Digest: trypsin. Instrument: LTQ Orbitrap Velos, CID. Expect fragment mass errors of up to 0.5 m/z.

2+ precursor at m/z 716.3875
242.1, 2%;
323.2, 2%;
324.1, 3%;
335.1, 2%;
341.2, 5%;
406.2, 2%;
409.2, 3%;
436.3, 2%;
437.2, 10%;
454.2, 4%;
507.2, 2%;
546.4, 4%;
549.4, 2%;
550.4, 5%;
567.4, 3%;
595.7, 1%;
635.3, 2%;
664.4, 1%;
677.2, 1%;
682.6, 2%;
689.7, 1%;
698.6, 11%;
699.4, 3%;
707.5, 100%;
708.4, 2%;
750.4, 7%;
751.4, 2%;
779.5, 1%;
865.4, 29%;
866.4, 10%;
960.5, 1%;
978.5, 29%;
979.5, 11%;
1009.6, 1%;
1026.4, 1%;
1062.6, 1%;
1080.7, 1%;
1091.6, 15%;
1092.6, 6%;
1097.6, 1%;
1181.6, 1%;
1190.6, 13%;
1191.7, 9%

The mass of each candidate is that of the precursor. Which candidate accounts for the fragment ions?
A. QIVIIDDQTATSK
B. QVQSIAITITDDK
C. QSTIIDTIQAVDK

Candidate A. Compare the matched b and y ions: 18 for A, 0 for B and 0 for C.

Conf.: very strong
Ions assigned: y3 = 335.1, y4 = 406.2, y5 = 507.2, y6 = 635.3, y7 = 750.4, y8 = 865.4, y9 = 978.5, y10 = 1091.6, y10^2 = 546.4, y11 = 1190.6, b2 = 242.1, b3 = 341.2, b4 = 454.2, b5 = 567.4, b10 = 1097.6, y9-18 = 960.5, b3-18 = 323.2, b3-17 = 324.1, b4-18 = 436.3, b4-17 = 437.2, b5-17 = 550.4, b6-18 = 664.4, precursor-18^2 = 707.5, y7 M+1 = 751.4, y8 M+1 = 866.4, y9 M+1 = 979.5, y10 M+1 = 1092.6, y11 M+1 = 1191.7